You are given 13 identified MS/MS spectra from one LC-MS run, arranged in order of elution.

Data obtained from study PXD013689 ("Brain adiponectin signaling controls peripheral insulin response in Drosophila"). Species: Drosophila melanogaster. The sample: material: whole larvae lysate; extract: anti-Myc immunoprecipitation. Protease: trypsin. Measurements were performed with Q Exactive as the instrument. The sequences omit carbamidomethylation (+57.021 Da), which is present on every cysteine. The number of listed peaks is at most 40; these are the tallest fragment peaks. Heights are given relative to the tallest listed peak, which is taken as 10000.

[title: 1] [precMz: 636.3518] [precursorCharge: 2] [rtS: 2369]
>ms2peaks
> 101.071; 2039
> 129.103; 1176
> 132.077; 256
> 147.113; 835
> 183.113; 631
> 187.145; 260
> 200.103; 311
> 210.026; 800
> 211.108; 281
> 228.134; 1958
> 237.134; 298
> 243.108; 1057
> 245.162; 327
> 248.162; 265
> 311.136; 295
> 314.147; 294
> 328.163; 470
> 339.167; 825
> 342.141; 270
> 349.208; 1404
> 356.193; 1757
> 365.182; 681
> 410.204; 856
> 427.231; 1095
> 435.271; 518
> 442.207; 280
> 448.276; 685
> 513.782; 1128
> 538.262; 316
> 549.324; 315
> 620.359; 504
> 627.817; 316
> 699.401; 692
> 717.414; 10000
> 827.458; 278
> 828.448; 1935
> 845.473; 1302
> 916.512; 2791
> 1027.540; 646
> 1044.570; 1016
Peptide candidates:
1. LNQAQPATVTTK, probability 0.99
Marked peaks: 101.071 imm Q, 129.103 y1-H2O, 147.113 y1, 200.103 internal-QA, 211.108 b2-NH3, 228.134 b2, 243.108 internal-NQ, 248.162 y2, 314.147 internal-NQA, 328.163 internal-QAQ, 339.167 b3-NH3, 349.208 y3, 356.193 b3, 410.204 b4-NH3, 427.231 b4, 442.207 internal-NQAQ, 448.276 y4, 513.782 y10-H2O²⁺, 538.262 b5-NH3, 549.324 y5, 620.359 y6, 699.401 y7-H2O, 717.414 y7, 827.458 y8-H2O, 828.448 y8-NH3, 845.473 y8, 916.512 y9, 1027.540 y10-NH3, 1044.570 y10

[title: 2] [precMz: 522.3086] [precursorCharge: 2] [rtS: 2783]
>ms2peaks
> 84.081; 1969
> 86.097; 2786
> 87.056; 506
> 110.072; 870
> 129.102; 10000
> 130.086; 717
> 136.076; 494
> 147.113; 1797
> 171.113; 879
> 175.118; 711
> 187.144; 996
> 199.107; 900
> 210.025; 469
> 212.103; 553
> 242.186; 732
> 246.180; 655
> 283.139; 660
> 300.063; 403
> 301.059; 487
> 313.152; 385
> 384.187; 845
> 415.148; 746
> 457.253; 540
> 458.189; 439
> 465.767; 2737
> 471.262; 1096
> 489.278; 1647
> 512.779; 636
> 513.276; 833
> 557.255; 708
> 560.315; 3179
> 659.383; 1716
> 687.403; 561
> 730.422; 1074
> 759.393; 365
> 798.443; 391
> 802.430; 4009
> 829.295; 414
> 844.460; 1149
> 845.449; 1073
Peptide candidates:
1. LKDEVNVVK, probability 0.99
Marked peaks: 84.081 imm K-NH3, 86.097 imm L/I, 87.056 imm N, 129.102 y1-H2O, 130.086 y1-NH3, 147.113 y1, 242.186 b2, 246.180 y2, 457.253 y8-NH3²⁺, 458.189 internal-DEVN, 465.767 y8²⁺, 687.403 y6, 798.443 b7, 802.430 y7

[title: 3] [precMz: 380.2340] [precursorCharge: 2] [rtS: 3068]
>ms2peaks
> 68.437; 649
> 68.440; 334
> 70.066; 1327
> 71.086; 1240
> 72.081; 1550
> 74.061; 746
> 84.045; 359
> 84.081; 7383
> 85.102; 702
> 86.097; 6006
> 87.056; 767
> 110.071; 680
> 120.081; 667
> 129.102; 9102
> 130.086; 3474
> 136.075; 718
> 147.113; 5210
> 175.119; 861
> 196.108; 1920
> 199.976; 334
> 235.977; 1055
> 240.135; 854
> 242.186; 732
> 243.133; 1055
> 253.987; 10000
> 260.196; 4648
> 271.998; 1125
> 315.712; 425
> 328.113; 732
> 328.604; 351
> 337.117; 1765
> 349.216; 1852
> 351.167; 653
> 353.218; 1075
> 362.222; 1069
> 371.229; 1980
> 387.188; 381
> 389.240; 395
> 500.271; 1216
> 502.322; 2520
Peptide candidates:
1. TVGEILK, probability 0.95
Marked peaks: 72.081 imm V, 74.061 a1, 84.045 imm E-H2O, 84.081 imm K-NH3, 86.097 imm L/I, 129.102 y1-H2O, 130.086 y1-NH3, 147.113 y1, 240.135 b3-H2O, 242.186 y2-H2O, 260.196 y2, 371.229 prec-H2O²⁺, 387.188 b4, 500.271 b5, 502.322 y4

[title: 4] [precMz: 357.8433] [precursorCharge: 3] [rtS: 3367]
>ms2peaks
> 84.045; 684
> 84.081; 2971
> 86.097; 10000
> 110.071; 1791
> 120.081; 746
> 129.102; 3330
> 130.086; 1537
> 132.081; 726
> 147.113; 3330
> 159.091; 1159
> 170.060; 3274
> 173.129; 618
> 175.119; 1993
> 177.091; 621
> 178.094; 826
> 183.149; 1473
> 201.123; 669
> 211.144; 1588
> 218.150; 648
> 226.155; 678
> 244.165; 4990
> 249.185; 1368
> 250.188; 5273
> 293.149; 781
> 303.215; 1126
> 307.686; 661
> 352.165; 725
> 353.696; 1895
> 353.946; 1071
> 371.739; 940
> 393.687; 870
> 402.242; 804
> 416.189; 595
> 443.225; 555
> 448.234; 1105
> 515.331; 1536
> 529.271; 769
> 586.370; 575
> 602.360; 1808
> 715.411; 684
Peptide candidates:
1. WVNSHLCR, probability 0.99
Marked peaks: 86.097 imm L/I, 110.071 imm H, 159.091 imm W, 175.119 y1, 293.149 y4²⁺, 352.165 prec-NH3³⁺, 393.687 y6²⁺, 443.225 y7²⁺, 448.234 y3

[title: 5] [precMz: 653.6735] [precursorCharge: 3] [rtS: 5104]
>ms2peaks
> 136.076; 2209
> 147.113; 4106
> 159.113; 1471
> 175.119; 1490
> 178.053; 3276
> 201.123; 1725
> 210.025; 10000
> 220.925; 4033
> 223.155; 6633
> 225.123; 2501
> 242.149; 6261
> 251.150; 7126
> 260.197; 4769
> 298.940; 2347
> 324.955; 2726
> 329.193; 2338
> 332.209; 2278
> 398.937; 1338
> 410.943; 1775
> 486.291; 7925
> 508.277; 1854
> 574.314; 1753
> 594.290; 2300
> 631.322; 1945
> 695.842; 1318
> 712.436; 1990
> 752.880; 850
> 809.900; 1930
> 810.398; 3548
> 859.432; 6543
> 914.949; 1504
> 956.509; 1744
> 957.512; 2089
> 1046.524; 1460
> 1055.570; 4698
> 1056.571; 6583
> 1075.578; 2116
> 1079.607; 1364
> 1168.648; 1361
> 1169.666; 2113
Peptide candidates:
1. IQVDLEDAGSKQTAQDLK, probability 0.90
Marked peaks: 147.113 y1, 225.123 b2-NH3, 242.149 b2, 260.197 y2, 574.314 y5, 631.322 y12²⁺, 695.842 y13²⁺, 809.900 y15²⁺, 810.398 y15²⁺ isotope, 859.432 y16²⁺, 914.949 y17-NH3²⁺, 1075.578 y10
Probable second peptide in the scan: HLVDEPQNLIK, 2+, precursor 653.36. Ions: 251.150 b2, 594.290 b5, 712.436 y6, 956.509 y8, 1046.524 b9, 1055.570 y9, 1168.648 y10

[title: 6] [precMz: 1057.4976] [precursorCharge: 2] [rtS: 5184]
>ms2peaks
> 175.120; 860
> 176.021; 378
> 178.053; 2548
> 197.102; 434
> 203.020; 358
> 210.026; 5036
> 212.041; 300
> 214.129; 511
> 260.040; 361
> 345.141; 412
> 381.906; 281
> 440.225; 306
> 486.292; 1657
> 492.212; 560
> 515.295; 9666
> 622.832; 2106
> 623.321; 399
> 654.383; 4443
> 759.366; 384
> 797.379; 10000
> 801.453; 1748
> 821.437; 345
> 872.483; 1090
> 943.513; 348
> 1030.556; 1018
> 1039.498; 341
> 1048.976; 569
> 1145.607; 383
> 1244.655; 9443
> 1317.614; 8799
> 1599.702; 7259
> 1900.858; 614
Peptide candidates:
1. GRPEEIDPSTCEIDPVSGR, probability 0.90
Marked peaks: 175.120 y1, 197.102 b2-NH3, 214.129 b2, 440.225 b4, 515.295 y5, 797.379 b7, 1048.976 prec-NH3²⁺, 1317.614 y12, 1599.702 b14, 1900.858 y17

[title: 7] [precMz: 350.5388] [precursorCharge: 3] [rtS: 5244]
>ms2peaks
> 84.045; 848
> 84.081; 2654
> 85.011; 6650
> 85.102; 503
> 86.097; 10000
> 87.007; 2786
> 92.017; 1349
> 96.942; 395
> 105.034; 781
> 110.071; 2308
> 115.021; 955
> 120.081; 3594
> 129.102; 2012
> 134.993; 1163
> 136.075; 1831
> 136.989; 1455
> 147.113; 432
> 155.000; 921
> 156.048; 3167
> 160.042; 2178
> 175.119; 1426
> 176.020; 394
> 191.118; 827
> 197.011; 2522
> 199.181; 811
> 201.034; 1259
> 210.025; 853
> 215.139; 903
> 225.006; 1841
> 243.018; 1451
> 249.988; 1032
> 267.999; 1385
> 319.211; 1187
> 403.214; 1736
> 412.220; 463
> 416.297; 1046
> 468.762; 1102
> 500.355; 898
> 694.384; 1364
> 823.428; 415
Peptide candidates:
1. LLEDYLKR, probability 0.99
Marked peaks: 84.045 imm E-H2O, 84.081 imm K-NH3, 86.097 imm L/I, 136.075 imm Y, 175.119 y1, 199.181 a2, 403.214 y6-H2O²⁺, 412.220 y6²⁺, 416.297 y3, 468.762 y7²⁺, 694.384 y5, 823.428 y6

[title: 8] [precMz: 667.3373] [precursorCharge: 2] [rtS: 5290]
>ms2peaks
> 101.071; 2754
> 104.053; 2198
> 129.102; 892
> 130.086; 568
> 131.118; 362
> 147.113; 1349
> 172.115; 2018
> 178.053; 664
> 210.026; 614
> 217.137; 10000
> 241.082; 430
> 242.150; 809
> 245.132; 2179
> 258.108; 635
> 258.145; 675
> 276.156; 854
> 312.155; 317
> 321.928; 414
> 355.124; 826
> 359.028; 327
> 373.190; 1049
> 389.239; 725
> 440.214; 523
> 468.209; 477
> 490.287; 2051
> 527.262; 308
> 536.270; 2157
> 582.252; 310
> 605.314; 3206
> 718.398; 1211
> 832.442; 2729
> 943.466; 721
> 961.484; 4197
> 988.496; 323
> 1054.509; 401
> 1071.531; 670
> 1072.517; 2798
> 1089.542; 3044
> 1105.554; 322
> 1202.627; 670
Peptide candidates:
1. MLQENIDTLEK, probability 0.99
Marked peaks: 101.071 imm Q, 104.053 imm M, 129.102 y1-H2O, 130.086 y1-NH3, 147.113 y1, 217.137 a2, 242.150 internal-LQ, 245.132 b2, 258.108 internal-QE, 258.145 y2-H2O, 276.156 y2, 373.190 b3, 389.239 y3, 490.287 y4, 536.270 y9-H2O²⁺, 605.314 y5, 718.398 y6, 832.442 y7, 943.466 y8-H2O, 961.484 y8, 1071.531 y9-H2O, 1072.517 y9-NH3, 1089.542 y9, 1202.627 y10

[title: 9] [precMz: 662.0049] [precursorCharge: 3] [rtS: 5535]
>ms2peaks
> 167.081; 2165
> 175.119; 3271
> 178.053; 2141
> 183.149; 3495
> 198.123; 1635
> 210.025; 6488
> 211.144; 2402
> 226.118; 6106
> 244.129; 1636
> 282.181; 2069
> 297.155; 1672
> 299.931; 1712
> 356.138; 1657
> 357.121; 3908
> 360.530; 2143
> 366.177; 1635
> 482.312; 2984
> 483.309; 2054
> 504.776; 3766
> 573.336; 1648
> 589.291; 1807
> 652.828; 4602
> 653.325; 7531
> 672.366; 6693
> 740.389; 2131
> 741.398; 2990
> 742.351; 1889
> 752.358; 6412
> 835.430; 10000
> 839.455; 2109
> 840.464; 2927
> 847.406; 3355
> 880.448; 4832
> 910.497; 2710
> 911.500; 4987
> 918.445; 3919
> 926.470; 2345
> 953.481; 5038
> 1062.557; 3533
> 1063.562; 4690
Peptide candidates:
1. NSRPLQDAAIANCGELVR, probability 0.90
Marked peaks: 175.119 y1, 573.336 y5, 847.406 y7, 918.445 y8, 926.470 y17-H2O²⁺, 953.481 b9

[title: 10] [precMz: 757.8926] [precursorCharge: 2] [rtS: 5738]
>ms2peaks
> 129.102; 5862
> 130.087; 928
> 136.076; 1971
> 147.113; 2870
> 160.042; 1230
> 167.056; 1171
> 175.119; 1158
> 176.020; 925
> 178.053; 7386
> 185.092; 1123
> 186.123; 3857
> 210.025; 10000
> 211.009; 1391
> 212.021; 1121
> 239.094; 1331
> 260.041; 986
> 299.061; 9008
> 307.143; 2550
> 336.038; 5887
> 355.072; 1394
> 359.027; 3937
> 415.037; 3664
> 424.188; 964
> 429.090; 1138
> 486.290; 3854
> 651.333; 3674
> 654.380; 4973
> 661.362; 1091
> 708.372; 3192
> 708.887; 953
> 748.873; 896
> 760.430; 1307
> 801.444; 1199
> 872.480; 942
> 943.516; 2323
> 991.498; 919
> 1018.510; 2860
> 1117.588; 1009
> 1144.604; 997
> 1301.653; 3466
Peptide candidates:
1. NVPSVEEVTAVSAGR, probability 0.90
Marked peaks: 175.119 y1, 186.123 a2, 651.333 y13²⁺, 661.362 y7, 760.430 y8, 1018.510 y10, 1117.588 y11, 1301.653 y13

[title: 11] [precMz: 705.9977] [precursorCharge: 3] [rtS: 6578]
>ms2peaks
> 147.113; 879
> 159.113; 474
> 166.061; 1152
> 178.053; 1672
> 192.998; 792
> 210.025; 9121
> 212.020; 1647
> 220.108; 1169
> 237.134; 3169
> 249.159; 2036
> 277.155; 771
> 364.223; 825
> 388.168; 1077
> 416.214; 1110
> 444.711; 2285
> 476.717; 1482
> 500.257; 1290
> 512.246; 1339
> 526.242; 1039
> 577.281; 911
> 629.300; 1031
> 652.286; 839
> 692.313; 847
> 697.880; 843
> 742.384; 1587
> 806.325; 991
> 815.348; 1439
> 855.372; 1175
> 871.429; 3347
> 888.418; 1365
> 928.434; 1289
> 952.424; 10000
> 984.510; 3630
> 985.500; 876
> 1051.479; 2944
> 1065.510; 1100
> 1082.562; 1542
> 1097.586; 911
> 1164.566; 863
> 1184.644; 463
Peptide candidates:
1. VHPSHGCLYIPYDSDEVK, probability 0.99
Marked peaks: 147.113 y1, 237.134 b2, 249.159 internal-LY-CO, 277.155 internal-LY, 388.168 b7²⁺, 444.711 b8²⁺, 476.717 y8²⁺, 526.242 b9²⁺, 577.281 y5, 652.286 internal-PSHGCL, 692.313 y6, 855.372 y7, 888.418 b8, 952.424 y8, 1051.479 b9, 1065.510 y9, 1164.566 b10

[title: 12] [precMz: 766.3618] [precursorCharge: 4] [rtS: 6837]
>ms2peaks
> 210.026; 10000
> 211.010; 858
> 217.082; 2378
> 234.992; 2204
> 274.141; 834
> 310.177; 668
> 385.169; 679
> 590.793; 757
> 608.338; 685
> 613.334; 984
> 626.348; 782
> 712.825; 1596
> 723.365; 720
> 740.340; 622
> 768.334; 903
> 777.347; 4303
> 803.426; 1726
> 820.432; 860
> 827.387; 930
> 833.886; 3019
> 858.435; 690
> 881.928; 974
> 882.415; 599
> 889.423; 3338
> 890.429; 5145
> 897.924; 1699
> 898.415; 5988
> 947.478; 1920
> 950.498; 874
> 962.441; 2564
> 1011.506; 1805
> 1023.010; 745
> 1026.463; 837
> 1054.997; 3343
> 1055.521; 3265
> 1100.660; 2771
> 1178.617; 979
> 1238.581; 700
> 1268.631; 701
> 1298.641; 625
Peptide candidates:
1. [-17.0265]-QIESEKEALQEQLEEDDEAKRNYER, probability 0.90
Marked peaks: 590.793 y9²⁺, 712.825 y11²⁺, 768.334 y12-H2O²⁺, 777.347 y12²⁺, 827.387 b7, 833.886 y13²⁺, 897.924 y14²⁺, 898.415 b8, 962.441 y15²⁺, 1011.506 b9, 1026.463 y16²⁺, 1238.581 y20-NH3²⁺

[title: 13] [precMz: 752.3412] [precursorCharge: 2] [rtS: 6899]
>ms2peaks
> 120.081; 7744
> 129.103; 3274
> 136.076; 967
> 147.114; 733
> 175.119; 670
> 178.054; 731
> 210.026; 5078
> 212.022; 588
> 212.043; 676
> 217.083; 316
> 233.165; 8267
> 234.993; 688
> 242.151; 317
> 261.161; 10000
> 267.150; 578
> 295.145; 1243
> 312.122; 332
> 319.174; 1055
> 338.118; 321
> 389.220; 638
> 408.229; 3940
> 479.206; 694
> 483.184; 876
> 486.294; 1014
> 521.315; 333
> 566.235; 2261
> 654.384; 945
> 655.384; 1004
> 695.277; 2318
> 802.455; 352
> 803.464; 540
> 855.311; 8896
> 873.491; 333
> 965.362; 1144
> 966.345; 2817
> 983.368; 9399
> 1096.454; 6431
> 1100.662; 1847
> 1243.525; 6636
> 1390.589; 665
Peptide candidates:
1. LFFLQCESCGSR, probability 0.99
Marked peaks: 120.081 imm F, 175.119 y1, 217.083 internal-ES, 233.165 a2, 242.151 internal-LQ, 261.161 b2, 267.150 internal-FF-CO, 295.145 internal-FF, 319.174 y3, 389.220 internal-FLQ, 408.229 b3, 479.206 y4, 483.184 y8-H2O²⁺, 521.315 b4, 566.235 y5, 695.277 y6, 855.311 y7, 965.362 y8-H2O, 966.345 y8-NH3, 983.368 y8, 1096.454 y9, 1243.525 y10, 1390.589 y11